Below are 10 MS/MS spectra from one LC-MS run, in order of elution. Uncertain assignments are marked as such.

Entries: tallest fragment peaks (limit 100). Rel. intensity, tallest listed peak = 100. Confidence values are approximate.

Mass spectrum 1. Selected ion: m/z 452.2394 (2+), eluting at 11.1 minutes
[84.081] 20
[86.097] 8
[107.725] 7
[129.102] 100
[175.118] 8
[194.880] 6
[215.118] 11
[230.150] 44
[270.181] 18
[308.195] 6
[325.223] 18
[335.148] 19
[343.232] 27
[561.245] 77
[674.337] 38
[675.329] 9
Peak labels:
84.081 → immonium K-17
86.097 → immonium L/I
175.118 → y1
230.150 → b2
325.223 → b3-18
335.148 → y2
343.232 → b3
561.245 → y4
674.337 → y5
Suggested sequence: TKLPEC(cam)R [fairly confident, 95%]
Modifications: carbamidomethylation on C6
Matched intensity: 62%
Protein match: Beta-2-glycoprotein 1 (APOH, P02749)
Position in protein: 195-201
Taxon: Homo sapiens
Residues whose order the peaks leave open: T1-K2, P4-E5

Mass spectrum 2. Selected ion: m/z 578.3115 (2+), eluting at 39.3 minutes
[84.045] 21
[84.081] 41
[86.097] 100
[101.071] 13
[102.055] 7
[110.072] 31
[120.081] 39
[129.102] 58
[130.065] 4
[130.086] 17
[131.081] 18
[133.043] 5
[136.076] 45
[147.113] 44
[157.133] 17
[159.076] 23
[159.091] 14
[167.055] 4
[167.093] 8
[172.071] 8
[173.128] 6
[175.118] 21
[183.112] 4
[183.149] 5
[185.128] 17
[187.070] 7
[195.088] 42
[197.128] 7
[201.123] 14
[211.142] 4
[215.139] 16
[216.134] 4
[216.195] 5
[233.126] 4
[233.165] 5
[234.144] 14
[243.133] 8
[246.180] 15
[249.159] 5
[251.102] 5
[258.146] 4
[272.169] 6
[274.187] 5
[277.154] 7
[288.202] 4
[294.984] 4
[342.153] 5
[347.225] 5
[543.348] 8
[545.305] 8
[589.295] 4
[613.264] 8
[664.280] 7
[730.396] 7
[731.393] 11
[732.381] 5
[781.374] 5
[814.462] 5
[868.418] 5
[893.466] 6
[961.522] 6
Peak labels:
84.081 → immonium K-17
86.097 → immonium L/I
110.072 → immonium H
120.081 → immonium F
129.102 → y1-18
130.086 → y1-17
147.113 → y1
167.093 → a2
195.088 → b2
216.134 → y2-18
234.144 → y2
342.153 → b3
347.225 → y3
543.348 → y5
613.264 → b6
814.462 → y8
961.522 → y9
Suggested sequence: GHFDGVPVISK [confident, 99%]
Modifications: none
Matched intensity: 51%
Protein match: Inter-alpha-trypsin inhibitor heavy chain H2 (ITIH2, P19823)
Position in protein: 232-242
Taxon: Homo sapiens
Residues whose order the peaks leave open: G1-H2, D4-V6, P7-V8

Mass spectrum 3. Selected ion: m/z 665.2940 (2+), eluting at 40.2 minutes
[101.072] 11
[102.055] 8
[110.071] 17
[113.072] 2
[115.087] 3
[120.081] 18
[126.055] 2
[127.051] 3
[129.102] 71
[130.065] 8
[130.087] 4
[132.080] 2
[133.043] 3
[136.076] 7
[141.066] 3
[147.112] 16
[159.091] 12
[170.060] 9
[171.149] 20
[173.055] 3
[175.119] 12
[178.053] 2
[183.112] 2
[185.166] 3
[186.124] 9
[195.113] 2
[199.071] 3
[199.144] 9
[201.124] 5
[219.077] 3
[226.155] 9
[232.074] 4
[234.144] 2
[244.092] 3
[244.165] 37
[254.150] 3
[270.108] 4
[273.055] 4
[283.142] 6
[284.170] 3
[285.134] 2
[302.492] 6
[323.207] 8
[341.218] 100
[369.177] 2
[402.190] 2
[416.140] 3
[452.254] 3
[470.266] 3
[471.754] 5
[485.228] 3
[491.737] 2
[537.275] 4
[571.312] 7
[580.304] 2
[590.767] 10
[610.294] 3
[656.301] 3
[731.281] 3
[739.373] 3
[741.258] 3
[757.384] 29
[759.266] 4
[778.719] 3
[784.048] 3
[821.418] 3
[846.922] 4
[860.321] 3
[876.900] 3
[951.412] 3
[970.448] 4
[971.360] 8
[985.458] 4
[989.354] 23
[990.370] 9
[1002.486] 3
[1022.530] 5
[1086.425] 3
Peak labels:
102.055 → immonium E
129.102 → y1-18
130.087 → y1-17
147.112 → y1
159.091 → immonium W
173.055 → int DG
186.124 → int GK
195.113 → int PP
226.155 → y2-18
244.165 → y2
273.055 → b2
323.207 → y3-18
341.218 → y3
452.254 → y4-18
470.266 → y4
471.754 → y8^2
571.312 → y5
731.281 → a6
739.373 → y6-18
741.258 → b6-18
757.384 → y6
759.266 → b6
860.321 → b7
971.360 → b8-18
989.354 → b8
1086.425 → b9
Suggested sequence: C(pyrocam)EDGKWTEPPK [leaning, 75%]

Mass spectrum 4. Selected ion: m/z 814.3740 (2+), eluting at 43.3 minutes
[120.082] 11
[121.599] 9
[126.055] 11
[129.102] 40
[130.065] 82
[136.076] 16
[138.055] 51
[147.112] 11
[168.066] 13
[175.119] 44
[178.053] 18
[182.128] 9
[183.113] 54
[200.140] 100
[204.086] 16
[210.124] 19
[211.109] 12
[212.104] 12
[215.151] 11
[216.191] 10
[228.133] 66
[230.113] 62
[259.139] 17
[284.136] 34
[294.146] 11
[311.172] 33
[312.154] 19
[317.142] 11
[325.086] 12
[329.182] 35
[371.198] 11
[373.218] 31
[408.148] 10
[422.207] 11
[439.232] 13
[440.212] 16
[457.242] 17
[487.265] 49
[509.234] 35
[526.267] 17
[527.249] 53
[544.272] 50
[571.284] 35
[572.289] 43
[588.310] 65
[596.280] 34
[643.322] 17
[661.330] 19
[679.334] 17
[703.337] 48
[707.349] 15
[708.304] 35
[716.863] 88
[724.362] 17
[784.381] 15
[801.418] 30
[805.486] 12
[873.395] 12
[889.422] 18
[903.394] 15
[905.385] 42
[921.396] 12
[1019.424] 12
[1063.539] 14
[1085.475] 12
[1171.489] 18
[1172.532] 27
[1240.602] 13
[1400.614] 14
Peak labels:
136.076 → immonium Y
175.119 → y1
200.140 → a2
210.124 → b2-18
211.109 → b2-17
212.104 → int NP
228.133 → b2
230.113 → int TQ
259.139 → y2-17
311.172 → b3-18
312.154 → b3-17
329.182 → b3
373.218 → y3
439.232 → b4-18
440.212 → b4-17
457.242 → b4
487.265 → y4
526.267 → b5-18
527.249 → b5-17
544.272 → b5
571.284 → y5-17
588.310 → y5
703.337 → y6
707.349 → b6
903.394 → y7-18
921.396 → y7
1171.489 → y9
1400.614 → y11
Suggested sequence: QVTQSYW(diox)DTNPTR [fairly confident, 90%]
Modifications: dioxidation on W7
Matched intensity: 49%
Protein match: Thrombospondin-1 (THBS1, P07996)
Position in protein: 1042-1054
Taxon: Homo sapiens
Residues whose order the peaks leave open: Q1-V2, P11-T12

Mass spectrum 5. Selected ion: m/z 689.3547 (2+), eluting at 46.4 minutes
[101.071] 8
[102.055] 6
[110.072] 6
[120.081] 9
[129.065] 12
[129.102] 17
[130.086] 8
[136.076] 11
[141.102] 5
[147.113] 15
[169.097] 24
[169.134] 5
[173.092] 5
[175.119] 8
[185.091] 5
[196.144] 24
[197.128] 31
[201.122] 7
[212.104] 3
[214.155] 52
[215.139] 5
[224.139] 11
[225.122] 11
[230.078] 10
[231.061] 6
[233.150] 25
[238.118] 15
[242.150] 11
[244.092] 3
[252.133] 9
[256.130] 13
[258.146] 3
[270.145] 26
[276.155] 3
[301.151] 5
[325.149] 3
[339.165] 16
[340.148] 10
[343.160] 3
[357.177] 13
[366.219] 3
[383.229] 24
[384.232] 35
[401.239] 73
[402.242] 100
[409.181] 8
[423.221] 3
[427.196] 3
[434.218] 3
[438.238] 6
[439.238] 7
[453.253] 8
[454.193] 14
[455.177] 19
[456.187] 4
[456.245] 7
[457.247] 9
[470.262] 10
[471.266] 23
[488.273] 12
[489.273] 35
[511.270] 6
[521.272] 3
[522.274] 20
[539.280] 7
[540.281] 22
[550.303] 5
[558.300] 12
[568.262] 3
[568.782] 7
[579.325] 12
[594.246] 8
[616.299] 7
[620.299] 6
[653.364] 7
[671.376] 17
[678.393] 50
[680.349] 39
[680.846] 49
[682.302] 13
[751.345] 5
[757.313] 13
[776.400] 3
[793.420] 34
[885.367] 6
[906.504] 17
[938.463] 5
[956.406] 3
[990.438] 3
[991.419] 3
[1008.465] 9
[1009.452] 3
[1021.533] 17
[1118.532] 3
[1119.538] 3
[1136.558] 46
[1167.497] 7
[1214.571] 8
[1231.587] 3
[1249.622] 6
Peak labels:
101.071 → a1
120.081 → immonium F
129.102 → y1-18
130.086 → y1-17
147.113 → y1
214.155 → a2
224.139 → b2-18
225.122 → b2-17
242.150 → b2
258.146 → y2-18
276.155 → y2
339.165 → b3-18
340.148 → b3-17
357.177 → b3
423.221 → y3
454.193 → b4-18
455.177 → b4-17
511.270 → y8^2
568.262 → b5-17
568.782 → y9^2
579.325 → y4
616.299 → b10^2
678.393 → y5
680.349 → precursor-18^2
680.846 → precursor-17^2
682.302 → b6-18
776.400 → y6-17
793.420 → y6
906.504 → y7
938.463 → b8-17
1021.533 → y8
1119.538 → y9-17
1136.558 → y9
1214.571 → b10-17
1231.587 → b10
Suggested sequence: QIDDIDVRFQ(deam)K [confident, 99%]
Modifications: deamidation on Q10
Matched intensity: 40%
Protein match: Apolipoprotein B-100 (APOB, P04114)
Position in protein: 4122-4132
Taxon: Homo sapiens
Residues whose order the peaks leave open: Q1-I2

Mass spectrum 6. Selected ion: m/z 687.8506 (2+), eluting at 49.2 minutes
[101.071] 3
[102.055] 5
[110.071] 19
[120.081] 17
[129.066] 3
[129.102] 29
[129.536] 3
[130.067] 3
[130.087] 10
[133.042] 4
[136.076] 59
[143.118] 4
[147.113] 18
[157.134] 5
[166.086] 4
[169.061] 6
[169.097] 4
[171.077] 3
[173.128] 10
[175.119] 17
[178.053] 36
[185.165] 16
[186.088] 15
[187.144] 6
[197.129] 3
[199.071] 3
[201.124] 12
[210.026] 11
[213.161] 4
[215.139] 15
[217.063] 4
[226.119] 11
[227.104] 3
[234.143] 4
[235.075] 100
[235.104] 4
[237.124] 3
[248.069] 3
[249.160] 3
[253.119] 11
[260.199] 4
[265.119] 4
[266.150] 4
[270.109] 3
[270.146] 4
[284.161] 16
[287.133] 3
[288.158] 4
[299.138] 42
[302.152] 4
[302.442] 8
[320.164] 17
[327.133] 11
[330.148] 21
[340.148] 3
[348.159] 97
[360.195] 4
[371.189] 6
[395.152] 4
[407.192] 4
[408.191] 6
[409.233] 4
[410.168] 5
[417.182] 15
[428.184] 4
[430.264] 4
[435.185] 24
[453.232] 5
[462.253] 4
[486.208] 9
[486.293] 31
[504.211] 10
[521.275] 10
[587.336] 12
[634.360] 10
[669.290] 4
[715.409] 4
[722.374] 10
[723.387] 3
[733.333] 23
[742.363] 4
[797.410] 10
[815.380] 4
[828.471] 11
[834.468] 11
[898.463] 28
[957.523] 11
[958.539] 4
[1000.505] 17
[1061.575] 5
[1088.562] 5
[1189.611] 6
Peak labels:
101.071 → immonium Q
102.055 → immonium E
129.102 → y1-18
130.087 → y1-17
147.113 → y1
169.061 → b2-17
186.088 → b2
260.199 → y2
270.109 → b3-17
287.133 → b3
486.293 → y4
587.336 → y5
828.471 → y7
957.523 → y8
1088.562 → y9
1189.611 → y10
Suggested sequence: GQTMEQLTPELK [fairly confident, 90%]
Modifications: none
Matched intensity: 16%
Protein match: Apolipoprotein B-100 (APOB, P04114)
Position in protein: 496-507
Taxon: Homo sapiens
Residues whose order the peaks leave open: G1-Q2, Q6-L7, P9-E10

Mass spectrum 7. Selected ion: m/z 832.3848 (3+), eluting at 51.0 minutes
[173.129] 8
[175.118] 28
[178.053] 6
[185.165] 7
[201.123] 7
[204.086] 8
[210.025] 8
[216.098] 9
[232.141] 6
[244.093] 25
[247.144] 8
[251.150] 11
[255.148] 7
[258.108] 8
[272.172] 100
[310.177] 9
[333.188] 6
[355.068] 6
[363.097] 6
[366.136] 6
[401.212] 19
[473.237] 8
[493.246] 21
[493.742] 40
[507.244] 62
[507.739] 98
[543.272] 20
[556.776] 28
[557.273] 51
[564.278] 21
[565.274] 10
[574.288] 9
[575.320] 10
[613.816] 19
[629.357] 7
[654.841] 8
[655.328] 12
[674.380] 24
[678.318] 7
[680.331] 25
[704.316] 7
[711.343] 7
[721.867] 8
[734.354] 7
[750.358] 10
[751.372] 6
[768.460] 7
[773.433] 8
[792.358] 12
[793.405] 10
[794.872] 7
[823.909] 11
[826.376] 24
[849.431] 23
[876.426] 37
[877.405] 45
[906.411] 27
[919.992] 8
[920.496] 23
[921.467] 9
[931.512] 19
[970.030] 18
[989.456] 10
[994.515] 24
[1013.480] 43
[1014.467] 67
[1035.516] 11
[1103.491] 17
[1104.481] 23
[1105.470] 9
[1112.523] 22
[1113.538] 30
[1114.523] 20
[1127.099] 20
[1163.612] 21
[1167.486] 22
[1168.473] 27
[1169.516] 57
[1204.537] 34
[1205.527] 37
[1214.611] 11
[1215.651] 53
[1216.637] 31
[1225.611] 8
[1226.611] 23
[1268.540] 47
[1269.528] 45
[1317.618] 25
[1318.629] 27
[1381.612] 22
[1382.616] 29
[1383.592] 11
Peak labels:
175.118 → y1
255.148 → y2-17
272.172 → y2
401.212 → y3
507.739 → b8^2
557.273 → b9^2
564.278 → y4
613.816 → b10^2
655.328 → b11-18^2
678.318 → y5
792.358 → y6
794.872 → b13^2
826.376 → precursor-17^3
877.405 → b7
906.411 → y7
1014.467 → b8
1103.491 → b18-17^2
1113.538 → b9
1167.486 → y9
1204.537 → y10-64
1226.611 → b10
1268.540 → y10
1317.618 → y11-64
1318.629 → y11-64 iso1
1381.612 → y11
1382.616 → y11 iso1
Suggested sequence: DQ(deam)TIRFDHVITNM(ox)NNNYEPR as its M+1 isotope [fairly confident, 85%]
Modifications: deamidation on Q2 and oxidation on M13
Matched intensity: 42%
Protein match: Complement C1q subcomponent subunit B (C1QB, P02746)
Position in protein: 137-156
Taxon: Homo sapiens
Residues whose order the peaks leave open: D1-D7, N12-M13

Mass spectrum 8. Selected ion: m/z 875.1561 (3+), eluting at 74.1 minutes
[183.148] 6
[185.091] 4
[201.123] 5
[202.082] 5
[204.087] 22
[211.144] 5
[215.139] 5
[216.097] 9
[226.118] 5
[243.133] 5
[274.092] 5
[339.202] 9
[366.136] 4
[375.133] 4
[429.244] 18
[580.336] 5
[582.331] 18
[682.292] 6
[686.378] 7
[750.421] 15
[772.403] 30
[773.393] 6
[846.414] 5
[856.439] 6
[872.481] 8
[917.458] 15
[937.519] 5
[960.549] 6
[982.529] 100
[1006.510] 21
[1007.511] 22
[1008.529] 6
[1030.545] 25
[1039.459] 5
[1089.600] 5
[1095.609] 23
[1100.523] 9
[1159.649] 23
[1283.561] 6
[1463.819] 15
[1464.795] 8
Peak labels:
183.148 → int PI-28
185.091 → int PS
211.144 → int PI
215.139 → int IQ(deam)-28
216.097 → int QS
243.133 → int IQ(deam)
339.202 → int APAV
582.331 → b6
750.421 → b8
772.403 → y7
937.519 → y18^2
960.549 → b10
982.529 → y9
1089.600 → b11
1095.609 → y10
1463.819 → y14
Suggested sequence: SRAPAVPAPIQ(deam)APSAILPLPGQSVER [tentative, 40%]

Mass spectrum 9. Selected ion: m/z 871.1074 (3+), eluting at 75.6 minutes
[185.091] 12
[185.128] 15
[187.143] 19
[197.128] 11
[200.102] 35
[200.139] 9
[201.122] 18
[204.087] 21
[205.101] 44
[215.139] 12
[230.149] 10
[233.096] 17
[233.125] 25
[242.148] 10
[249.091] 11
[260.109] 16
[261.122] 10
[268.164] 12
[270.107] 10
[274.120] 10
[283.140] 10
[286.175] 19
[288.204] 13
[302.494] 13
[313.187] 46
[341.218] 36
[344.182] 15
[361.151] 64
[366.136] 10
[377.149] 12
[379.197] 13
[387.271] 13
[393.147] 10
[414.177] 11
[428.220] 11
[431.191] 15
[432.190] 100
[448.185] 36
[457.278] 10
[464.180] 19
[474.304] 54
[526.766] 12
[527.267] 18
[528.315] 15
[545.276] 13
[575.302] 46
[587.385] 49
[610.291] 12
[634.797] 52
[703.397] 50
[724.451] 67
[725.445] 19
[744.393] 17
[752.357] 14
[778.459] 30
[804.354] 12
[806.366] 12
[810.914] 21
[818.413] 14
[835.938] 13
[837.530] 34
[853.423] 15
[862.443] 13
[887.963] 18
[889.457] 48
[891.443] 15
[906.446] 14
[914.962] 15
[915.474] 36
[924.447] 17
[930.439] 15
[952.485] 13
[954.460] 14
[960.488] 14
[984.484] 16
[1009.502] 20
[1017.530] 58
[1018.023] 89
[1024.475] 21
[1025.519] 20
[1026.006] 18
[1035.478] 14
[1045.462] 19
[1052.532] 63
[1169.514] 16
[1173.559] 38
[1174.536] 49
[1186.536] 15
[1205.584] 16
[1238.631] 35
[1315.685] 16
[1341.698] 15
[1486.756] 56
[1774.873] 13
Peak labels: none made
Suggested sequence: no reliable match

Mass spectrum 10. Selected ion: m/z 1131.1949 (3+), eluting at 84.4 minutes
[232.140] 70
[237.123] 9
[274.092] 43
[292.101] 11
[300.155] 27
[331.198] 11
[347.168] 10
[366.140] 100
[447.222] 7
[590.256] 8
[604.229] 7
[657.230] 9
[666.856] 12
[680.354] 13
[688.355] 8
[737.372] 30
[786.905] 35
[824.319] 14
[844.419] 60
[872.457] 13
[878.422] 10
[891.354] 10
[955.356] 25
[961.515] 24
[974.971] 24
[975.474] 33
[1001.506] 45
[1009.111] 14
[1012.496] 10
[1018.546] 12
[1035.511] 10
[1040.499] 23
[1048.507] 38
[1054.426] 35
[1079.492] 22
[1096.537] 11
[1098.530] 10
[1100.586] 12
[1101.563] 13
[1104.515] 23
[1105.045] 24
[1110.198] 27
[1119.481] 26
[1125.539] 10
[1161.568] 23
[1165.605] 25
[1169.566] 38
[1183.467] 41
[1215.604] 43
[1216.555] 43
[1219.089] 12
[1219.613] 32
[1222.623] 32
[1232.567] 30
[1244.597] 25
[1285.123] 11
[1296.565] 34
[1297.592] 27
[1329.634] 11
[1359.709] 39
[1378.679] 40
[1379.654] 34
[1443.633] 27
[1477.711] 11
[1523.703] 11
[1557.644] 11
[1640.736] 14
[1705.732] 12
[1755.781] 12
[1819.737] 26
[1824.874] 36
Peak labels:
232.140 → y2
347.168 → y3
590.256 → y5
680.354 → b12^2
737.372 → b13^2
786.905 → b14^2
824.319 → y7
844.419 → b15^2
891.354 → y8-64
955.356 → y8
961.515 → b8
974.971 → b17^2
975.474 → b17^2 iso1
1001.506 → b9-17
1018.546 → b9
1048.507 → b18^2
1054.426 → y9
1096.537 → b19-17^2
1105.045 → b19^2
1165.605 → b10
1169.566 → b20^2
1183.467 → y10
1219.089 → b21^2
1222.623 → b11
1296.565 → y11
1359.709 → b12
1443.633 → y12
1557.644 → y13
1640.736 → y14-64
1819.737 → y15
Suggested sequence: GRFPLYNLGFGHNVDFNFLEVMSM(ox)ENN(deam)GR [confident, 99%]
Modifications: oxidation on M24 and deamidation on N27
Matched intensity: 49%
Protein match: Inter-alpha-trypsin inhibitor heavy chain H1 (ITIH1, P19827)
Position in protein: 426-454
Taxon: Homo sapiens
Residues whose order the peaks leave open: G1-L8, S23-M24, E25-N26, G28-R29

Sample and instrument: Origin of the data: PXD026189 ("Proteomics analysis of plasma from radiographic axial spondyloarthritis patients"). Sample origin: Homo sapiens. Plasma proteomics of biologic-naive axial spondyloarthritis patients before and during treatment with the TNF inhibitor adalimumab, sampled at baseline, day 3-5, week 2 and week 14. Patients were classified as responders or non-responders by ASAS20 at week 14 to find markers of treatment effect and response. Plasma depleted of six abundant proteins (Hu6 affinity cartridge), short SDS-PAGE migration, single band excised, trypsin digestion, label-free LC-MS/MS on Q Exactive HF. Sample conditions: material: depleted plasma; treatment: adalimumab; clinical group: axial spondyloarthritis, responder. Enzymatic digestion was performed using trypsin. Spectra were acquired on Q Exactive HF.